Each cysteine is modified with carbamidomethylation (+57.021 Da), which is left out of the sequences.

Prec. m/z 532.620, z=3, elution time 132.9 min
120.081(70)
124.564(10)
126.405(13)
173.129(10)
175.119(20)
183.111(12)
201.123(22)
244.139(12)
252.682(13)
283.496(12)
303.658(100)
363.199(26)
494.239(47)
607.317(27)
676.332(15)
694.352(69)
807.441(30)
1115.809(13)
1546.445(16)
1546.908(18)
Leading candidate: FADAASLLLSLMTSR (very strong)
Modified residues: none; Share of listed intensity explained: 60%; Observed mass: 1594.838 Da; Order taken from the database: F1-L7, S10-L11, T13-S14
Fragment matches:
- imm F, 120.081
- internal SL-CO, 173.129
- y1, 175.119
- internal SL-H2O, 183.111
- internal SL, 201.123
- y2-H2O, 244.139
- y3, 363.199
- y4, 494.239
- b7, 676.332
- y6, 694.352
- y7, 807.441

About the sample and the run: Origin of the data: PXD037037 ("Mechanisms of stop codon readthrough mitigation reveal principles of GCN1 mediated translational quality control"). The study covers Caenorhabditis elegans and Homo sapiens. Digestion of the proteins employed trypsin. Mass spectrometer: Q Exactive HF. Fragmentation method: HCD.